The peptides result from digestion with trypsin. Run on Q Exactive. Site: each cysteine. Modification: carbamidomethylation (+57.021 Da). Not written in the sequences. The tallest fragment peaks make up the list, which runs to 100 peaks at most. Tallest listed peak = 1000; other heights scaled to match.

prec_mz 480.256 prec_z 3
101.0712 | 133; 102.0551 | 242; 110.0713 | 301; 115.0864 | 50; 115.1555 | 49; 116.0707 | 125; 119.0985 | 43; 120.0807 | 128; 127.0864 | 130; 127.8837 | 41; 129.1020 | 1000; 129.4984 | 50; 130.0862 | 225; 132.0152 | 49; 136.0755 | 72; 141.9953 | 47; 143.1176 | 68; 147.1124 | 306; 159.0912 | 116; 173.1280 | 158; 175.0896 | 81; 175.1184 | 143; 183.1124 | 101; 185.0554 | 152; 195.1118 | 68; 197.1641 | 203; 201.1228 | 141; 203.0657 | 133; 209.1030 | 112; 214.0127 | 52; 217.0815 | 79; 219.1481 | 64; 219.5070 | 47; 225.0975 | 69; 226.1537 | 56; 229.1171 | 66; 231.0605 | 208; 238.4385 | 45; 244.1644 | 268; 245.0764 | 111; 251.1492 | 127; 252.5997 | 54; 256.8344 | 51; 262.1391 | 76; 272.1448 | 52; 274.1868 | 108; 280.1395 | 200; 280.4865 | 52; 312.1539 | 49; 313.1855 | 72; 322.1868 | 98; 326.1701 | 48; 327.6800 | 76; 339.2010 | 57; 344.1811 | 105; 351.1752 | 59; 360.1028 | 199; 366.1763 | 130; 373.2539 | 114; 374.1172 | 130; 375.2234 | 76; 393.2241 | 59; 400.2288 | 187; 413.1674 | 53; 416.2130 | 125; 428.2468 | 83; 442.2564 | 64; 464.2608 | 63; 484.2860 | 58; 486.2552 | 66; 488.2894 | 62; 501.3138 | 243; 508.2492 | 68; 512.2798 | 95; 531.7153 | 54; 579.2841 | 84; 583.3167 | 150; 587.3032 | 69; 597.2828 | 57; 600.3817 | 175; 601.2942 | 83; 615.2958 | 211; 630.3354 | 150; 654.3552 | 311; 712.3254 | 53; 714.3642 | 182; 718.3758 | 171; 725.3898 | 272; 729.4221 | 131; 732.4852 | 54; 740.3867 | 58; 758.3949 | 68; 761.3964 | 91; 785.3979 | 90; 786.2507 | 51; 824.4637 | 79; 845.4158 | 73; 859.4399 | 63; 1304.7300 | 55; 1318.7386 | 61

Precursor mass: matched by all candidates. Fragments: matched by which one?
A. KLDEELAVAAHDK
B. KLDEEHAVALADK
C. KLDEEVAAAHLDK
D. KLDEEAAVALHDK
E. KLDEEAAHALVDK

C = KLDEEVAAAHLDK.

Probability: 0.99
Fragment annotation:
y(1) +K 147.1124
y(2) +D 262.1391
y(3) +L 375.2234
y(4) +H 512.2798
y(5) +A 583.3167
y(6) +A 654.3552
y(6)++ 327.6800
y(7) +A 725.3898
y(8) +V 824.4637
b(4) 486.2552
b(5) +E 615.2958
b(6) +V 714.3642
b(7) +A 785.3979
y(1)-H2O 129.1020
y(1)-NH3 130.0862
b(3)-H2O 339.2010
b(5)-H2O 597.2828
a(5) 587.3032
internal-AAH 280.1395
internal-VAAA 313.1855
internal-AHL 322.1868
internal-AAAH 351.1752
internal-HLD 366.1763
internal-DEE 374.1172
internal-AAHL 393.2241
imm. E 102.0551
imm. H 110.0713